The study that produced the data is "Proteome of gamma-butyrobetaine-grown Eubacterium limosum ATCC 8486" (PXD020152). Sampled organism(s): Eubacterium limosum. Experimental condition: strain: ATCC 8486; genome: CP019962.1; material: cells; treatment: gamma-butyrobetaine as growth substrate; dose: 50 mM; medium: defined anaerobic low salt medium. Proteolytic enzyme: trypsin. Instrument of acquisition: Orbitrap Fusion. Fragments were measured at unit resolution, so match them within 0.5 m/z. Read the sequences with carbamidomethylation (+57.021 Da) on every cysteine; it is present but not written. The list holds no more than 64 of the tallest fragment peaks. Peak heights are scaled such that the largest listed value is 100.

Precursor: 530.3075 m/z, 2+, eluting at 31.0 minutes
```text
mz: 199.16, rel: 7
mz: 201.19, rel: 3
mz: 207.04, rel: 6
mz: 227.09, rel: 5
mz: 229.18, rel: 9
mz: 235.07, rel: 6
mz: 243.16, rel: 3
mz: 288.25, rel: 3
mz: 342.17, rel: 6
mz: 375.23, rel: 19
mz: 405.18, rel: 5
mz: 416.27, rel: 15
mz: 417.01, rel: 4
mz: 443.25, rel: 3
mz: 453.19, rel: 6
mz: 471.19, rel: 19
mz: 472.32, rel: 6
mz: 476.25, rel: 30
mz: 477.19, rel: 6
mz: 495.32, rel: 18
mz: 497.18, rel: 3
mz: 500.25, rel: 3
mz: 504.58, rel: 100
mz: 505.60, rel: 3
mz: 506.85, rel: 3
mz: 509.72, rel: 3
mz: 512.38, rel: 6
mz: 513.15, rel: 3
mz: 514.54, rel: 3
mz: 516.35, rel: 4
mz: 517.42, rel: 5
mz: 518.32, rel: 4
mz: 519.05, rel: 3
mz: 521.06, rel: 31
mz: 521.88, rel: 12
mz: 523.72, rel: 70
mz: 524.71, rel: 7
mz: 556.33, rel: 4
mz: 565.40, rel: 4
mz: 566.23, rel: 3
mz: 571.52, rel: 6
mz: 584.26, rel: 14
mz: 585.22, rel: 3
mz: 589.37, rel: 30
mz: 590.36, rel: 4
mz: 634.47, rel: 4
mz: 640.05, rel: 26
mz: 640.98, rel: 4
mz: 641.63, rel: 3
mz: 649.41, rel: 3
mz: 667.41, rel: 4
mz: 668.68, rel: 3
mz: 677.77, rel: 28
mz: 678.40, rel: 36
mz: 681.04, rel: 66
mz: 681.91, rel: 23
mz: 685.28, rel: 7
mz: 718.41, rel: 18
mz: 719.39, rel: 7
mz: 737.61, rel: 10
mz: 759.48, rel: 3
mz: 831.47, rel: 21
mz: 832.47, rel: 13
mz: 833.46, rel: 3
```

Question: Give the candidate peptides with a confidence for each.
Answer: LDLEITSIR (99%)

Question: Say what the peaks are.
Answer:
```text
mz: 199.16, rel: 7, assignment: none
mz: 201.19, rel: 3, assignment: a2
mz: 207.04, rel: 6, assignment: none
mz: 227.09, rel: 5, assignment: none
mz: 229.18, rel: 9, assignment: b2
mz: 235.07, rel: 6, assignment: none
mz: 243.16, rel: 3, assignment: none
mz: 288.25, rel: 3, assignment: y2
mz: 342.17, rel: 6, assignment: b3
mz: 375.23, rel: 19, assignment: y3
mz: 405.18, rel: 5, assignment: none
mz: 416.27, rel: 15, assignment: y7++
mz: 417.01, rel: 4, assignment: none
mz: 443.25, rel: 3, assignment: none
mz: 453.19, rel: 6, assignment: b4-H2O
mz: 471.19, rel: 19, assignment: b4
mz: 472.32, rel: 6, assignment: b4 iso1
mz: 476.25, rel: 30, assignment: y4
mz: 477.19, rel: 6, assignment: y4 iso1
mz: 495.32, rel: 18, assignment: none
mz: 497.18, rel: 3, assignment: none
mz: 500.25, rel: 3, assignment: none
mz: 504.58, rel: 100, assignment: none
mz: 505.60, rel: 3, assignment: none
mz: 506.85, rel: 3, assignment: none
mz: 509.72, rel: 3, assignment: none
mz: 512.38, rel: 6, assignment: none
mz: 513.15, rel: 3, assignment: none
mz: 514.54, rel: 3, assignment: none
mz: 516.35, rel: 4, assignment: none
mz: 517.42, rel: 5, assignment: none
mz: 518.32, rel: 4, assignment: none
mz: 519.05, rel: 3, assignment: none
mz: 521.06, rel: 31, assignment: precursor-H2O++
mz: 521.88, rel: 12, assignment: none
mz: 523.72, rel: 70, assignment: none
mz: 524.71, rel: 7, assignment: none
mz: 556.33, rel: 4, assignment: a5
mz: 565.40, rel: 4, assignment: none
mz: 566.23, rel: 3, assignment: none
mz: 571.52, rel: 6, assignment: none
mz: 584.26, rel: 14, assignment: b5
mz: 585.22, rel: 3, assignment: b5 iso1
mz: 589.37, rel: 30, assignment: y5
mz: 590.36, rel: 4, assignment: y5 iso1
mz: 634.47, rel: 4, assignment: none
mz: 640.05, rel: 26, assignment: none
mz: 640.98, rel: 4, assignment: none
mz: 641.63, rel: 3, assignment: none
mz: 649.41, rel: 3, assignment: none
mz: 667.41, rel: 4, assignment: b6-H2O
mz: 668.68, rel: 3, assignment: none
mz: 677.77, rel: 28, assignment: none
mz: 678.40, rel: 36, assignment: none
mz: 681.04, rel: 66, assignment: none
mz: 681.91, rel: 23, assignment: none
mz: 685.28, rel: 7, assignment: b6
mz: 718.41, rel: 18, assignment: y6
mz: 719.39, rel: 7, assignment: y6 iso1
mz: 737.61, rel: 10, assignment: none
mz: 759.48, rel: 3, assignment: none
mz: 831.47, rel: 21, assignment: y7
mz: 832.47, rel: 13, assignment: y7 iso1
mz: 833.46, rel: 3, assignment: none
```

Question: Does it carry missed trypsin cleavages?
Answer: No, none.

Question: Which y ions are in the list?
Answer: y2, y3, y4, y5, y6 and y7.